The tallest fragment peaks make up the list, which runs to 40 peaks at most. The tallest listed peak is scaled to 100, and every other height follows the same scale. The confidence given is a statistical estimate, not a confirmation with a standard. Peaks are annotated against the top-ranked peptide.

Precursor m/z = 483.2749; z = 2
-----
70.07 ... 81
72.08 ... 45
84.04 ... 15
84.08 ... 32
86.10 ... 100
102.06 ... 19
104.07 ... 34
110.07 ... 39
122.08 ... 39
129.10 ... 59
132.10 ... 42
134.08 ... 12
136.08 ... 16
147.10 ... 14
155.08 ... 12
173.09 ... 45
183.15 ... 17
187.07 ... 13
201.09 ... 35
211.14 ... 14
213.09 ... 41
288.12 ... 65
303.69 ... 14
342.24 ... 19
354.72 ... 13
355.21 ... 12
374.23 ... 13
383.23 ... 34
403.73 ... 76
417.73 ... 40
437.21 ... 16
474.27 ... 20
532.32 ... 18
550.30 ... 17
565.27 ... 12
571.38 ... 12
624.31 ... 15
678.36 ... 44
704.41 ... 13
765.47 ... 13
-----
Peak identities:
m/z 132.10: y1 +L
m/z 342.24: y3 +PI
m/z 571.38: y5 +TK
m/z 354.72: y6++ +H
m/z 765.47: y7 +G
m/z 383.23: y7++
m/z 201.09: b2 +AE
m/z 624.31: b6
m/z 417.73: b8++ +PI
m/z 374.23: y7-H2O++
m/z 173.09: a2
m/z 474.27: prec-H2O++
m/z 183.15: internal PI-CO
m/z 187.07: internal EG
m/z 211.14: internal PI
m/z 70.07: P immonium
m/z 84.04: E-H2O immonium
m/z 84.08: K-NH3 immonium
m/z 86.10: L/I immonium
m/z 102.06: E immonium
m/z 110.07: H immonium
Top candidate: AEGHTKPIL
Probability correct: 99%
Mods: none; Chemical formula: C43H72N12O13; Monoisotopic mass: 964.5342 Da; Error: +1.1 ppm; Share of listed intensity explained: 53%; Bonds covered: 5 of 8; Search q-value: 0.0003; Neutral mass: 964.535 Da

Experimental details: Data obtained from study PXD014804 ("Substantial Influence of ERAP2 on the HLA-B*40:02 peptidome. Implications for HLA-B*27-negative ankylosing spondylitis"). Species: Homo sapiens. Experimental condition: strain: HMy2.C1R transfected with HLA-B*40:02; material: B lymphoblastoid cells; extract: HLA class I-bound peptides (W6/32 immunoaffinity, acid elution). The peptides went into the measurement without being digested by a protease. Instrument and fragmentation method: Q Exactive, HCD.